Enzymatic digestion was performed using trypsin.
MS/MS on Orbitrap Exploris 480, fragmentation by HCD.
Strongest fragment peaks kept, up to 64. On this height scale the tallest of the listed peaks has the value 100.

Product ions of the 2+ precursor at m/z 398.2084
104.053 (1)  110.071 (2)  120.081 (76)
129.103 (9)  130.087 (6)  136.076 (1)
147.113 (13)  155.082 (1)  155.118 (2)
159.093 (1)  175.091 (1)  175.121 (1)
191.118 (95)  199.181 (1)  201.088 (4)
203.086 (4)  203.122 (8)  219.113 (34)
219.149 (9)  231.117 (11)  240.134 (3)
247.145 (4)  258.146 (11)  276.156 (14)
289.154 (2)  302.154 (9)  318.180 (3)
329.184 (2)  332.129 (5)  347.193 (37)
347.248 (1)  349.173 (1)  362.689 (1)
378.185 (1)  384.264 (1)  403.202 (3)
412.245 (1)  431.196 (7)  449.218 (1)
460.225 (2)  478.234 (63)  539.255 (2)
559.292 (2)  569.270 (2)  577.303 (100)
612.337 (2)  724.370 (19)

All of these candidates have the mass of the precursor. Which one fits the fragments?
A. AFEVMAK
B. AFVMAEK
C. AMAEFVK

Chosen: B (AFVMAEK).

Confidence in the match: 0.99
Explained peaks:
104.053  immonium M
120.081  immonium F
129.103  y1-H2O
130.087  y1-NH3
147.113  y1
175.091  internal MA-CO
191.118  a2
201.088  internal AE
203.086  internal MA
203.122  internal VM-CO
219.113  b2
219.149  internal FV-CO
231.117  internal VM
247.145  internal FV
258.146  y2-H2O
276.156  y2
289.154  y5 2+
302.154  internal VMA
318.180  b3
329.184  y3-H2O
332.129  internal MAE
347.193  y3
362.689  y6 2+
378.185  internal FVM
431.196  internal VMAE
449.218  b4
460.225  y4-H2O
478.234  y4
559.292  y5-H2O
577.303  y5
724.370  y6